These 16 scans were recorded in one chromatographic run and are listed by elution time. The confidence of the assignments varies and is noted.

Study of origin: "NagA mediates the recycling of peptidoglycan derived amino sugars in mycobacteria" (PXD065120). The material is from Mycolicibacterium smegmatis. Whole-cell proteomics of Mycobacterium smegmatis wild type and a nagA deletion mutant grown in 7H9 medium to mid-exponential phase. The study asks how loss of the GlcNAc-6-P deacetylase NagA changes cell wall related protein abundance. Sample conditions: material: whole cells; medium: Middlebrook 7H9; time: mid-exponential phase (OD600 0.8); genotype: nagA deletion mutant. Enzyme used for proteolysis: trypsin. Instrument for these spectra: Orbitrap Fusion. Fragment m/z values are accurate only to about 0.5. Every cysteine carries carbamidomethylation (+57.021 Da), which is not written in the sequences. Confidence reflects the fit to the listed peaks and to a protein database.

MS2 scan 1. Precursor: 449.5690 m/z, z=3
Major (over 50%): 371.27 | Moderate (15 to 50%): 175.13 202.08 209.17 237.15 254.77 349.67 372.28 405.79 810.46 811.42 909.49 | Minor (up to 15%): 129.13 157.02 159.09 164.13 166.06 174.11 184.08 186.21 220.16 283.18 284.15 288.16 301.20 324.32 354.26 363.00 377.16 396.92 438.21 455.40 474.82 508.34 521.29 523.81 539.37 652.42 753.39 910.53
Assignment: NSVHVGTGSHPVR
Chance of being right: 0.99
Annotated peaks: 174.11 a2 | 175.13 y1 | 184.08 b2-H2O | 186.21 y3^2 | 202.08 b2 | 254.77 y4^2 | 283.18 b3-H2O | 301.20 b3 | 349.67 y10^3 | 354.26 y3-NH3 | 371.27 y3 | 372.28 y3 iso1 | 377.16 y7^2 or b8^2 | 396.92 y8-H2O^2 | 405.79 y8^2 | 438.21 b4 | 455.40 y9^2 | 508.34 y4 | 523.81 y10^2 | 652.42 y6 | 753.39 y7 | 810.46 y8 | 811.42 y8 iso1 | 909.49 y9 | 910.53 y9 iso1

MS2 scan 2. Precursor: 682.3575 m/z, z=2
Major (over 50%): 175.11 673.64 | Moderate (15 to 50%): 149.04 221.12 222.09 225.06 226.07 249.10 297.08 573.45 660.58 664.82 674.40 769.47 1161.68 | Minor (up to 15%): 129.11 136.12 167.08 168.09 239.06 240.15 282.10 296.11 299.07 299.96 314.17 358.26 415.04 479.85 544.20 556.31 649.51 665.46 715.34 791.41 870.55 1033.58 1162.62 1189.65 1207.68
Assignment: QGQYTGRPSTLR
Chance of being right: 0.90
Annotated peaks: 136.12 Y immonium | 175.11 y1 | 296.11 b3-H2O | 297.08 b3-NH3 | 314.17 b3 | 556.31 y5-NH3 | 573.45 y5 | 673.64 prec-H2O^2 | 769.47 y7-NH3 | 791.41 b7 | 870.55 b8-H2O or y8-NH3 | 1033.58 y9-NH3 | 1161.68 y10-NH3 or a11 | 1189.65 b11

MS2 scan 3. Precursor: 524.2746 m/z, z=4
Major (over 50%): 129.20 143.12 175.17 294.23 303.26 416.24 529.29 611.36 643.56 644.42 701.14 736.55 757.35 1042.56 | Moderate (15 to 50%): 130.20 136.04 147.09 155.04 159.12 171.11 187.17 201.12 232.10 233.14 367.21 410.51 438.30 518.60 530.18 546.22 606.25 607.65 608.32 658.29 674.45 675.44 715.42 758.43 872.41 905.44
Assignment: SGVHGPALSLHNDVVGPYFK
Chance of being right: 0.90
Annotated peaks: 129.20 y1-H2O | 136.04 Y immonium | 147.09 y1 | 294.23 y2 | 438.30 b5 | 606.25 b7 | 611.36 y5 | 643.56 b13^2

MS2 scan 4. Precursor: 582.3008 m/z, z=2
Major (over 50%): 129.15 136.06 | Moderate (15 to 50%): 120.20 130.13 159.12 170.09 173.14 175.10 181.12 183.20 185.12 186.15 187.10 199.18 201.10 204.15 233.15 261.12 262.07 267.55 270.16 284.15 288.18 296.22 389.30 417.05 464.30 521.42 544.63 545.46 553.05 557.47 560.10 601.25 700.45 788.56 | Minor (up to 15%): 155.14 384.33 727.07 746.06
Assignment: VTLVSAEPYQG
Chance of being right: 0.90
Annotated peaks: 136.06 Y immonium | 173.14 a2 | 183.20 b2-H2O | 201.10 b2 | 204.15 y2 | 296.22 b3-H2O | 464.30 y4 | 700.45 b7

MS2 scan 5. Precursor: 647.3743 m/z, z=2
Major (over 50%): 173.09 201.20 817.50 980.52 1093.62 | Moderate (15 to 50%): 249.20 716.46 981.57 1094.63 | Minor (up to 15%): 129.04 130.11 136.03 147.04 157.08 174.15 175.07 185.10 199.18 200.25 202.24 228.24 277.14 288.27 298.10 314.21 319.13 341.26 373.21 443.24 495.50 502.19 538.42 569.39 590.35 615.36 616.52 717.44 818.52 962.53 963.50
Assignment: TVLYTTLEVVR
Chance of being right: 0.99
Annotated peaks: 136.03 Y immonium | 157.08 y1-H2O | 173.09 a2 | 175.07 y1 | 201.20 b2 | 314.21 b3 | 373.21 y3 | 502.19 y4 | 538.42 y9-H2O^2 | 615.36 y5 | 616.52 y5 iso1 | 716.46 y6 | 717.44 y6 iso1 | 817.50 y7 | 818.52 y7 iso1 | 962.53 y8-H2O | 980.52 y8 | 981.57 y8 iso1 | 1093.62 y9 | 1094.63 y9 iso1

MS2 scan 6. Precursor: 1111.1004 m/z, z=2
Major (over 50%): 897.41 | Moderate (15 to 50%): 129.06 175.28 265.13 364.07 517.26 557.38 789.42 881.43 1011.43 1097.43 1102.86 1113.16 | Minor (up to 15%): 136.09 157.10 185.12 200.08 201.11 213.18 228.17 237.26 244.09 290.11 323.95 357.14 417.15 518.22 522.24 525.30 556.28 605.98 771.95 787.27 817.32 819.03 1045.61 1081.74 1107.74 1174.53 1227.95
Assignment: AELDQLIANRPVIAAEINDR
Chance of being right: 0.90
Annotated peaks: 157.10 y1-H2O | 175.28 y1 | 201.11 b2 | 290.11 y2 | 517.26 y4 | 557.38 b5 | 897.41 y16^2 | 1011.43 y18^2 | 1097.43 y10 | 1107.74 b10-NH3

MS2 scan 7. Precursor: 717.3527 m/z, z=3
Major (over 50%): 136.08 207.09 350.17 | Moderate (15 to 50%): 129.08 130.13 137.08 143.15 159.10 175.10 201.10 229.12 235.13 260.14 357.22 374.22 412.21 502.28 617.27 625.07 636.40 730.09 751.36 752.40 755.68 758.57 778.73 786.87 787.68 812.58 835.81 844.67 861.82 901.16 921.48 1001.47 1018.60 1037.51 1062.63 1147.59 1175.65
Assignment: YADIDGGPLTECLKDVVER
Chance of being right: 0.99
Annotated peaks: 136.08 Y immonium | 175.10 y1 | 207.09 a2 | 235.13 b2 | 350.17 b3 | 502.28 y4 | 617.27 y5 or b6-H2O | 625.07 y10^2 | 730.09 y12^2 | 758.57 y13^2 or b14-H2O^2 | 786.87 y14^2 | 844.67 y15^2 | 901.16 y16^2 | 1001.47 y8-NH3 | 1018.60 y8 | 1147.59 y9

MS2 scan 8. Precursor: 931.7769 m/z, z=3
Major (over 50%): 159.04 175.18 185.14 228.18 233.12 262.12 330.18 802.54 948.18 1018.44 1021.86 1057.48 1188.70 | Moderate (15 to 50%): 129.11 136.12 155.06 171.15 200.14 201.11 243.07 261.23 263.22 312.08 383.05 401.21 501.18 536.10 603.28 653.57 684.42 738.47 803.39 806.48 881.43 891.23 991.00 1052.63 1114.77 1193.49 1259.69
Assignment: EMSAFDAFNAVQDHVLHAAQAHIDR
Chance of being right: 0.90
Annotated peaks: 175.18 y1 | 233.12 a2 | 261.23 b2 | 684.42 y12^2 | 881.43 y8 | 891.23 y16^2 | 948.18 y17^2 | 1018.44 y9 | 1021.86 y18^2 | 1057.48 y19^2 | 1114.77 y20^2

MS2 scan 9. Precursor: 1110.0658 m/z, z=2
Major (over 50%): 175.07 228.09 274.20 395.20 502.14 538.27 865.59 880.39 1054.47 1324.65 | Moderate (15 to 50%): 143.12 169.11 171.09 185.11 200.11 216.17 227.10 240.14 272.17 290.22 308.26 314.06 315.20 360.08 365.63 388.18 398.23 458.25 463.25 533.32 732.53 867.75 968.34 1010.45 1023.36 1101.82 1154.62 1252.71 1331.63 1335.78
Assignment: FVIDNGIHAVVGTTGFTWER
Chance of being right: 0.90
Annotated peaks: 175.07 y1 | 360.08 b3 | 865.59 b17^2 | 1054.47 y9 | 1252.71 y11

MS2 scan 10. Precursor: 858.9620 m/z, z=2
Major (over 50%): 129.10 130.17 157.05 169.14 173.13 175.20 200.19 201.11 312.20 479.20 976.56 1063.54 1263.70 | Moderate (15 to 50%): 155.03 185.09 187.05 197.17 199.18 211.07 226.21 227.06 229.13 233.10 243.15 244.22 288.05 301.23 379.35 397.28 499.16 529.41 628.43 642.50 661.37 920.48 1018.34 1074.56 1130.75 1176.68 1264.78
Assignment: AGEPVSLSPTEFTLLR
Chance of being right: 0.90
Annotated peaks: 129.10 b2 | 157.05 y1-H2O | 175.20 y1 | 976.56 y8 | 1063.54 y9 | 1176.68 y10 | 1263.70 y11 | 1264.78 y11 iso1

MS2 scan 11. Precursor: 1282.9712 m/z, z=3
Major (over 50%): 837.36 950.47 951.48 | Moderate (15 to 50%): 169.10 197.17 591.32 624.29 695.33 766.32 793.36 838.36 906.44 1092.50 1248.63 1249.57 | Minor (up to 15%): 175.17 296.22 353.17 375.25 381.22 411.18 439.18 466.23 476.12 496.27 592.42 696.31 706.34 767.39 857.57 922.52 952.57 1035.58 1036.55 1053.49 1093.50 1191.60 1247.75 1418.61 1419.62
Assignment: (ac)-TASHGQAAAIPTVTLNDDNTLPVVGIGVGELSDSEAER
Chance of being right: 0.99
Annotated peaks: 175.17 y1 | 197.17 b2-H2O | 296.22 y5^2 | 375.25 y3 | 411.18 a4 | 439.18 b4 | 496.27 b5 | 591.32 y5 | 592.42 y5 iso1 | 624.29 b6 | 695.33 b7 | 696.31 b7 iso1 | 706.34 y6 | 766.32 b8 | 767.39 b8 iso1 | 793.36 y7 | 837.36 b9 | 838.36 b9 iso1 | 857.57 y17^2 | 906.44 y8 | 922.52 a10 | 950.47 b10 | 951.48 b10 iso1 | 1035.58 y9 | 1092.50 y10 | 1093.50 y10 iso1 | 1191.60 y11 | 1247.75 b13 | 1248.63 y12 | 1249.57 y12 iso1 | 1418.61 y14 | 1419.62 y14 iso1

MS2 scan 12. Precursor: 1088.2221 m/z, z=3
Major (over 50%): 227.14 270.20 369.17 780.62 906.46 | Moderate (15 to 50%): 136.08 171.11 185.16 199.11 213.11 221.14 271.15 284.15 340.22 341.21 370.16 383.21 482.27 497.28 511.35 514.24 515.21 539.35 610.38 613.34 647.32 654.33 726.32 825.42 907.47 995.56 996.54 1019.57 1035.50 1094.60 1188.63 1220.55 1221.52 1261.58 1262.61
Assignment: GYISGYFVTDAERQEAVLEDPYILLVSSK
Chance of being right: 0.60
Competing matches: something else [0.40]
Annotated peaks: 136.08 Y immonium | 221.14 b2 | 613.34 a6 | 654.33 y17^3 | 1019.57 y9 | 1188.63 y21^2

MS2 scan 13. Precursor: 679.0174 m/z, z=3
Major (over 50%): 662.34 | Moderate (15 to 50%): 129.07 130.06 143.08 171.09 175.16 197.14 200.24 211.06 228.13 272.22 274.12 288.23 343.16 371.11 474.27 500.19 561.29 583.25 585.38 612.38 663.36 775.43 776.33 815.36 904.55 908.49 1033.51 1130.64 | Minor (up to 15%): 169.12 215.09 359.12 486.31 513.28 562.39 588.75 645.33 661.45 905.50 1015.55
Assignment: STTLNMIAGLEEITSGELR
Chance of being right: 0.90
Annotated peaks: 171.09 b2-H2O | 175.16 y1 | 272.22 b3-H2O | 288.23 y2 | 474.27 y4 | 500.19 b5-NH3 | 561.29 y5 | 562.39 y5 iso1 | 645.33 y6-NH3 | 662.34 y6 | 663.36 y6 iso1 | 775.43 y7 | 776.33 y7 iso1 | 815.36 b8-NH3 | 904.55 y8 | 905.50 y8 iso1 | 1015.55 y9-H2O | 1033.51 y9

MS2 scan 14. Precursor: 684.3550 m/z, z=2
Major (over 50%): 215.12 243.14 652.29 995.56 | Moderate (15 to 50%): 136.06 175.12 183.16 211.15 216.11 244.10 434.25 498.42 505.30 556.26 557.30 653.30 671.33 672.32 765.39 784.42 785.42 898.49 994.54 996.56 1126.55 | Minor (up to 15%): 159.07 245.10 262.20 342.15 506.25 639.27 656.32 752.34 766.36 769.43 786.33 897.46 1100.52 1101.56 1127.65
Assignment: LEMPLIDFFSR
Chance of being right: 0.99
Annotated peaks: 175.12 y1 | 215.12 a2 | 243.14 b2 | 262.20 y2 | 556.26 y4 | 671.33 y5 | 784.42 y6 | 897.46 y7 | 994.54 y8

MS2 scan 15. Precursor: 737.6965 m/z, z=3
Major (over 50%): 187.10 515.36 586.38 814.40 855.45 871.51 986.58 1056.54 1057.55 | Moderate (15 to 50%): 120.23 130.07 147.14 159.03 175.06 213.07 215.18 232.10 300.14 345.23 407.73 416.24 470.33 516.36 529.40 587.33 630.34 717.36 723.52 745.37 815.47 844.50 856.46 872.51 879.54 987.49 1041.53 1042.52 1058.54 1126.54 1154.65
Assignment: SSFGEDFGITIADGPMAGLLGR
Chance of being right: 0.99
Annotated peaks: 120.23 F immonium | 147.14 a2 | 175.06 b2 or y1 | 232.10 y2 | 345.23 y3 | 407.73 y8^2 | 515.36 y5 | 529.40 y11^2 | 586.38 y6 | 587.33 y6 iso1 | 717.36 y7 | 814.40 y8 | 815.47 y8 iso1 | 871.51 y9 | 872.51 y9 iso1 | 986.58 y10 | 987.49 y10 iso1 | 1041.53 b10 | 1042.52 b10 iso1 | 1057.55 y11 | 1058.54 y11 iso1 | 1126.54 a11 | 1154.65 b11

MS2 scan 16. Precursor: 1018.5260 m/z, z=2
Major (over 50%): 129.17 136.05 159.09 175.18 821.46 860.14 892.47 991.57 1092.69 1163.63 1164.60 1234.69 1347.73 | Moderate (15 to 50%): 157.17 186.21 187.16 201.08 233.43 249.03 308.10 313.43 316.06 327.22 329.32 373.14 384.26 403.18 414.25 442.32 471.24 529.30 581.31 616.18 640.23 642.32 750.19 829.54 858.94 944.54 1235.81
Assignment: GASASWELAATVAAAVEYLR
Chance of being right: 0.99
Annotated peaks: 129.17 b2 | 136.05 Y immonium | 157.17 y1-H2O | 159.09 W immonium | 175.18 y1 | 821.46 y7 | 892.47 y8 | 944.54 b10 | 991.57 y9 | 1092.69 y10 | 1163.63 y11 | 1164.60 y11 iso1 | 1234.69 y12 | 1235.81 y12 iso1 | 1347.73 y13